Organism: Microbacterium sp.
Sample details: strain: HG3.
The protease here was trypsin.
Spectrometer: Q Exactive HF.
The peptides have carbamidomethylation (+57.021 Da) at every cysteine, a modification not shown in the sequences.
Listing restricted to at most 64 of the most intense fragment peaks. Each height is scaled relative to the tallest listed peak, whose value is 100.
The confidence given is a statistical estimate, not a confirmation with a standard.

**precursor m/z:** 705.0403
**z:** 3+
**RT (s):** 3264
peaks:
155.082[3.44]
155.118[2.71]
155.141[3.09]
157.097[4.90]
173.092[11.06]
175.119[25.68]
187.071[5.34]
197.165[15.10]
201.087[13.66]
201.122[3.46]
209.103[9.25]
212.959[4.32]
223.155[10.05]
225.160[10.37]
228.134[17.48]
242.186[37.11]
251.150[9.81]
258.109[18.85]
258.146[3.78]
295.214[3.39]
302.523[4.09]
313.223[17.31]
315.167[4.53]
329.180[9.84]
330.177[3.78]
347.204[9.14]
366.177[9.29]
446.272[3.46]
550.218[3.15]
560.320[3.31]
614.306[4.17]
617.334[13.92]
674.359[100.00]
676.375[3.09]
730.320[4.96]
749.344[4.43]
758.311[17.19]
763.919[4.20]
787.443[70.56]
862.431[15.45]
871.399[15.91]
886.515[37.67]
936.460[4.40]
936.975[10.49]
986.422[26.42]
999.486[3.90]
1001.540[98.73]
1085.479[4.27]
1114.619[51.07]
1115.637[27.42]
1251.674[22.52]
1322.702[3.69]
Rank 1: LKADESFAHIDVIGGNVATR, probability 0.99
Modifications: none
Elemental formula: C92H149N27O30
Calculated monoisotopic mass: 2112.0964 Da
Share of listed intensity explained: 75%
Cleavages seen: 14 of 19
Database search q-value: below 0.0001
What each peak is: {"y1": 175.119, "y3": 347.204, "y4": 446.272, "y5": 560.320, "y6": 617.334, "y7": 674.359, "y8": 787.443, "y9": 886.515, "y10": 1001.540, "y11": 1114.619, "y12": 1251.674, "y13": 1322.702, "y18 2+": 936.460, "b2": 242.186, "b3": 313.223, "b8": 862.431, "b9": 999.486, "b11 2+": 614.306, "y3-NH3": 330.177, "b2-NH3": 225.160, "b3-H2O": 295.214, "internal AT-H2O": 155.082, "internal AT": 173.092, "internal AD": 187.071, "internal AH": 209.103, "internal HI-CO": 223.155, "internal IGG": 228.134, "internal HI": 251.150, "internal KAD": 315.167, "internal HID": 366.177}